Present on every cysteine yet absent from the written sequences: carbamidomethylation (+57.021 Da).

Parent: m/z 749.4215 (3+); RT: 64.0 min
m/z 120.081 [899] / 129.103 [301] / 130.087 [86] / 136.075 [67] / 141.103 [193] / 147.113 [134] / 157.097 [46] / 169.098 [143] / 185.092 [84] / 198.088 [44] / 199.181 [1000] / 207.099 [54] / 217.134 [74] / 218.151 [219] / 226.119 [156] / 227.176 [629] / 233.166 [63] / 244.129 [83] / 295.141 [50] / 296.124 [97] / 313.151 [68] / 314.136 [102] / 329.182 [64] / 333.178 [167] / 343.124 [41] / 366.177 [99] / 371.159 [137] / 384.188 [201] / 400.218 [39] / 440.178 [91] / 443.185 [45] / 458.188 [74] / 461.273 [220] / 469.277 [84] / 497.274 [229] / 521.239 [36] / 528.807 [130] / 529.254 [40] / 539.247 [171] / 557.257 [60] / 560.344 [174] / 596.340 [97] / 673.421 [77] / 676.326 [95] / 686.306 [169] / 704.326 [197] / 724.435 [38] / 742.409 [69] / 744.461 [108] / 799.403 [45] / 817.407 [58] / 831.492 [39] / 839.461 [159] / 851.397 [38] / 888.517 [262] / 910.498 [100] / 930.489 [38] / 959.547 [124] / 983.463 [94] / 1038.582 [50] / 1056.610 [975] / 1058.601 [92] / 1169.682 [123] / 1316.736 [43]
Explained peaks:
imm. F	120.081
y1-H2O	129.103
y1-NH3	130.087
PA-CO internal	141.103
y1	147.113
PS-CO internal	157.097
PA internal	169.098
PS internal	185.092
a2	199.181
y2	218.151
PAG internal	226.119
b2	227.176
KD internal	244.129
PSE-H2O internal	296.124
PAGS internal	313.151
PSE internal	314.136
GSAI internal	329.182
y3	333.178
PSEG internal	371.159
PAGSA internal	384.188
PSEGS internal	458.188
y4	461.273
PAGSAI internal	497.274
y11^2+	528.807
PSEGSV internal	557.257
y5	560.344
y6	673.421
y7	744.461
y8	831.492
y9	888.517
b9	930.489
y10	959.547
y11-H2O	1038.582
y11	1056.610
y12	1169.682
y13	1316.736
Ranked matches:
#1 IIFPSEGSVFLPAGSAIVKDAK	99%
Calculated mass: 2245.2358 Da; Matched intensity: 77%; Protein: ABC transporter, solute-binding protein (FUT82_08720, A0A0B7GSH4); Residues: 239-260; Residues the ladder does not order: F3-V9

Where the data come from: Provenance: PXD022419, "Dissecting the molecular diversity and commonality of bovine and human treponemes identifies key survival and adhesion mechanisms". Sample conditions: material: cell pellet. Cleavage enzyme: trypsin. Measurements were performed with Q Exactive as the instrument.